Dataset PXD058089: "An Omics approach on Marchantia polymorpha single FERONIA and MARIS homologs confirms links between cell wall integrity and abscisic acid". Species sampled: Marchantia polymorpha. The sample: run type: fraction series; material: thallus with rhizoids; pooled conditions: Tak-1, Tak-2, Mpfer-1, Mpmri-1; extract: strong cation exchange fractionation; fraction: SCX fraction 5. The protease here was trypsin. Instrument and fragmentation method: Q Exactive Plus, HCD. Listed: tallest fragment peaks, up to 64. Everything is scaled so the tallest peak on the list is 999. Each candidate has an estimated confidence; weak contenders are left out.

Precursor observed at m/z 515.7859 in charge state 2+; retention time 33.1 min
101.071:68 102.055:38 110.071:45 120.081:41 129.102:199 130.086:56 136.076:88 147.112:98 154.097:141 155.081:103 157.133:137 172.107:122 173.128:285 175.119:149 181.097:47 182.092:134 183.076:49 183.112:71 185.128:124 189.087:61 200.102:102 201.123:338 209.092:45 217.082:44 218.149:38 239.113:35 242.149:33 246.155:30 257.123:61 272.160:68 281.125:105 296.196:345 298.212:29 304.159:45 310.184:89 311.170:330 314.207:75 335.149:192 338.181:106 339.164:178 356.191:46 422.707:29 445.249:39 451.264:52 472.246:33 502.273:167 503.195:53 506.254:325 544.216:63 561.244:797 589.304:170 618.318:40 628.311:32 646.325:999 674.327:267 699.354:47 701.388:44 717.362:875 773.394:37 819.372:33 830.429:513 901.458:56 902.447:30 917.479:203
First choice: LSLAGSGAQAR
How sure: 99%
Alternative assignments: none
PTMs: none | Molecular formula: C42H75N15O15 | Theoretical neutral mass: 1029.5567 Da | Explained intensity: 49% | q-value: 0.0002 | Source protein: Sulfate ABC transporter substrate-binding protein (Mp_4g19280, A0AAF6BBJ3) | Taxon: Marchantia polymorpha | Measured neutral mass: 1029.557 Da
What each peak is:
101.071 68 imm Q
102.055 38 ?
110.071 45 ?
120.081 41 ?
129.102 199 ?
130.086 56 ?
136.076 88 ?
147.112 98 ?
154.097 141 ?
155.081 103 ?
157.133 137 LA-CO internal
172.107 122 AQ-CO internal
173.128 285 a2
175.119 149 y1
181.097 47 ?
182.092 134 ?
183.076 49 ?
183.112 71 b2-H2O
185.128 124 LA internal
189.087 61 ?
200.102 102 AQ internal
201.123 338 b2
209.092 45 ?
217.082 44 ?
218.149 38 ?
239.113 35 ?
242.149 33 LAG internal
246.155 30 y2
257.123 61 GAQ internal
272.160 68 SLA internal
281.125 105 ?
296.196 345 b3-H2O
298.212 29 ?
304.159 45 ?
310.184 89 ?
311.170 330 ?
314.207 75 b3
335.149 192 ?
338.181 106 ?
339.164 178 ?
356.191 46 ?
422.707 29 ?
445.249 39 y4
451.264 52 ?
472.246 33 ?
502.273 167 y5
503.195 53 ?
506.254 325 ?
544.216 63 ?
561.244 797 ?
589.304 170 y6
618.318 40 ?
628.311 32 y7-H2O
646.325 999 y7
674.327 267 ?
699.354 47 y8-H2O
701.388 44 ?
717.362 875 y8
773.394 37 ?
819.372 33 ?
830.429 513 ?
901.458 56 ?
902.447 30 ?
917.479 203 y10